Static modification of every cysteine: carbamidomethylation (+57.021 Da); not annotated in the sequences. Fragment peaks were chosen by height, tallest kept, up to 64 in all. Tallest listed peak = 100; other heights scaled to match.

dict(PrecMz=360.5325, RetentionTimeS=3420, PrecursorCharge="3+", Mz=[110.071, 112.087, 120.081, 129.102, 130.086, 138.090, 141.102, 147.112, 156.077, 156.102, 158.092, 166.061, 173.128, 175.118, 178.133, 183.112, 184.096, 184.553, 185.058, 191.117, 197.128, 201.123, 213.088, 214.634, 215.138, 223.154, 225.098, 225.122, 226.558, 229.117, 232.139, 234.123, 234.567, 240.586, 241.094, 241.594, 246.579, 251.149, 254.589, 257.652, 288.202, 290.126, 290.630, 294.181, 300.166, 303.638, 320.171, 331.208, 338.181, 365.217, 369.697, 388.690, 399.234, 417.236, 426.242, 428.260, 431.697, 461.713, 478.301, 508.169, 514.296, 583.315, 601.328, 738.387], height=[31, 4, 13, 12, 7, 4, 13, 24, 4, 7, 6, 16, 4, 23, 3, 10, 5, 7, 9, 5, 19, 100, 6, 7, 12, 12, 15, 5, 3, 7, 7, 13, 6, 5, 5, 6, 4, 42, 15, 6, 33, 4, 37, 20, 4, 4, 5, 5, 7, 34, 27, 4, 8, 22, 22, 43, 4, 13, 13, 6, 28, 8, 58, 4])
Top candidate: DLLHSPELR
How sure: 99%
Alternatives: none in contention
Modifications: none | Theoretical neutral mass: 1078.5771 Da | Precursor error: -1.3 ppm | Cleavages seen: 6 of 8 | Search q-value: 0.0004 | Organism: Marchantia polymorpha
Identified fragments:
m/z 201.123: a2
m/z 601.328: y5
m/z 251.149: internal-LH
m/z 288.202: y2
m/z 110.071: immonium H
m/z 514.296: y4
m/z 369.697: y6++
m/z 175.118: y1
m/z 417.236: y7-H2O++
m/z 426.242: y7++
m/z 225.098: internal-HS
m/z 223.154: internal-LH-CO
m/z 583.315: y5-H2O
m/z 399.234: y3-H2O
m/z 338.181: internal-LHS
m/z 229.117: b2
m/z 257.652: y4++
m/z 158.092: y1-NH3
m/z 320.171: internal-LHS-H2O
m/z 738.387: y6
m/z 112.087: immonium R-NH3

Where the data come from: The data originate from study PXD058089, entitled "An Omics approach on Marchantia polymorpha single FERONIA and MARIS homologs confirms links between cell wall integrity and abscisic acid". Organism: Marchantia polymorpha. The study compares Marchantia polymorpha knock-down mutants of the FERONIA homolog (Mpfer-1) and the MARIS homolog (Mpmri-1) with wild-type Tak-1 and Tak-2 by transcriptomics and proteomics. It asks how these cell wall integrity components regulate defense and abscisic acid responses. The digesting enzyme was trypsin. Note that the data were acquired on Q Exactive Plus with HCD fragmentation.